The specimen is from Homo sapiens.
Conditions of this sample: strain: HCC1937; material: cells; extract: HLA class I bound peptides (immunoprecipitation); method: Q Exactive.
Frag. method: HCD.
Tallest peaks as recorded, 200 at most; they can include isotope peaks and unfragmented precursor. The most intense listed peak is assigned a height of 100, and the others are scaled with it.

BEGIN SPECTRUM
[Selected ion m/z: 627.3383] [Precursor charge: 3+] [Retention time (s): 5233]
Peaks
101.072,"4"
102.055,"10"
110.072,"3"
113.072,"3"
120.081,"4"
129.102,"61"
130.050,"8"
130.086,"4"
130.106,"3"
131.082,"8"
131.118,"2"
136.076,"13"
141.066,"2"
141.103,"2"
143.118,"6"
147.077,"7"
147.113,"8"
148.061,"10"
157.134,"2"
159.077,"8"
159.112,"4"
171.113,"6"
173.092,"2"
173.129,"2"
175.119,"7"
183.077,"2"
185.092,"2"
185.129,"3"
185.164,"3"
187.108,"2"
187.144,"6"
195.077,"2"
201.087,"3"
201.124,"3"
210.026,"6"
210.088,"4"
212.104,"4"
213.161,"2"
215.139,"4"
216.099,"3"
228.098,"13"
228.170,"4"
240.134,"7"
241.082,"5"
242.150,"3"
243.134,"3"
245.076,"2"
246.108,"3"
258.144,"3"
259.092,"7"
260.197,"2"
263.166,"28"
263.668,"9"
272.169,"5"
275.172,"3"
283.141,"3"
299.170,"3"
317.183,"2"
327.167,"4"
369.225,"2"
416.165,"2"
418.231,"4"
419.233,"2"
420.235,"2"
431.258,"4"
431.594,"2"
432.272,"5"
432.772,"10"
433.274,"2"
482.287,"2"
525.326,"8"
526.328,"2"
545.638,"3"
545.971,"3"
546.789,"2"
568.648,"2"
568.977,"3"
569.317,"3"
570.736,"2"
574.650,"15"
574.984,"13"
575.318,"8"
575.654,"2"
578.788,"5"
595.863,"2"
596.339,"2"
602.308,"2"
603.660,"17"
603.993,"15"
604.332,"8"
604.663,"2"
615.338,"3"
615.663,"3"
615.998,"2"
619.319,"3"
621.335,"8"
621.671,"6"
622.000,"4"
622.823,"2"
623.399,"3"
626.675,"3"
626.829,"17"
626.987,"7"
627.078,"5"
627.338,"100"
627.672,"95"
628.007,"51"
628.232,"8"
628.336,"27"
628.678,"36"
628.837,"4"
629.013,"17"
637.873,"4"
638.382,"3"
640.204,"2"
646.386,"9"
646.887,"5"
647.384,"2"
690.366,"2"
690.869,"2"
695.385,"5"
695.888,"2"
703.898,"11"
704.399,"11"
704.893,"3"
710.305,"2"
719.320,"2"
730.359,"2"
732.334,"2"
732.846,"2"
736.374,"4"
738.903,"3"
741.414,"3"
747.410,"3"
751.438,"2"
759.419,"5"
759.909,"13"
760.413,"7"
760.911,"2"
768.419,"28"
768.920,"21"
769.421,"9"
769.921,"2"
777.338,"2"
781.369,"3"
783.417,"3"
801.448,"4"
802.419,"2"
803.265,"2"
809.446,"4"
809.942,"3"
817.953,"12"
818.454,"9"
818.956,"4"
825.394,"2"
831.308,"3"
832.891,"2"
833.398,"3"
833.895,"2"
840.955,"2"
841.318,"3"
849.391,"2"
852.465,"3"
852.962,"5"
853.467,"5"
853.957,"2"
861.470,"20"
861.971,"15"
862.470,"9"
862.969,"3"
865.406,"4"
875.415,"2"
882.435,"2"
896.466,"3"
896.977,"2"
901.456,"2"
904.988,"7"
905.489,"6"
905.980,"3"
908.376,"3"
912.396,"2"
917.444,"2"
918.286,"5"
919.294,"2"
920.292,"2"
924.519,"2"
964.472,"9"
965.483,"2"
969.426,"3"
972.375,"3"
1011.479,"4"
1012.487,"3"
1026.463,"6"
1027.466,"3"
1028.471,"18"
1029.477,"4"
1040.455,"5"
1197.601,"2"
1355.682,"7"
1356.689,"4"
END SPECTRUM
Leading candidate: ASSVEDTARPLVEPRPR
Match confidence: 0.99
Also possible: -
Elemental formula: C79H134N26O27
Precursor mass error: +1.0 ppm
Bonds covered: 11 of 16
Protein match: Uncharacterized protein KIAA1671 (KIAA1671, Q9BY89)
Taxon: Homo sapiens
Precursor neutral mass: 1878.993 Da
Peak annotations:
175.119 y1
272.169 y2
525.326 y4
263.166 y4²⁺
482.287 y8²⁺
595.863 y10²⁺
646.386 y11²⁺
703.898 y12²⁺
768.419 y13²⁺
817.953 y14²⁺
545.638 y14³⁺
861.470 y15²⁺
574.650 y15³⁺
904.988 y16²⁺
603.660 y16³⁺
159.077 b2
246.108 b3
1355.682 b13
637.873 y11-NH3²⁺
695.385 y12-NH3²⁺
759.419 y13-H2O²⁺
759.909 y13-NH3²⁺
809.446 y14-NH3²⁺
852.465 y15-H2O²⁺
852.962 y15-NH3²⁺
896.466 y16-NH3²⁺
141.066 b2-H2O
228.098 b3-H2O
327.167 b4-H2O
131.082 a2
621.335 prec-H2O³⁺
627.338 prec³⁺
102.055 immonium E
263.668 y4²⁺+i
526.328 y4+i
545.971 y14³⁺+i
574.984 y15³⁺+i
575.318 y15³⁺+2i
575.654 y15³⁺+3i
603.993 y16³⁺+i
604.332 y16³⁺+2i
604.663 y16³⁺+3i
621.671 prec-H2O³⁺+i
627.672 prec³⁺+i
628.007 prec³⁺+2i
628.336 prec³⁺+3i
646.887 y11²⁺+i
647.384 y11²⁺+2i
695.888 y12-NH3²⁺+i
704.399 y12²⁺+i
760.413 y13-NH3²⁺+i
760.911 y13-NH3²⁺+2i
768.920 y13²⁺+i
769.421 y13²⁺+2i
769.921 y13²⁺+3i
809.942 y14-NH3²⁺+i
818.454 y14²⁺+i
818.956 y14²⁺+2i
853.467 y15-NH3²⁺+i
861.971 y15²⁺+i
862.470 y15²⁺+2i
862.969 y15²⁺+3i
905.489 y16²⁺+i
1356.689 b13+i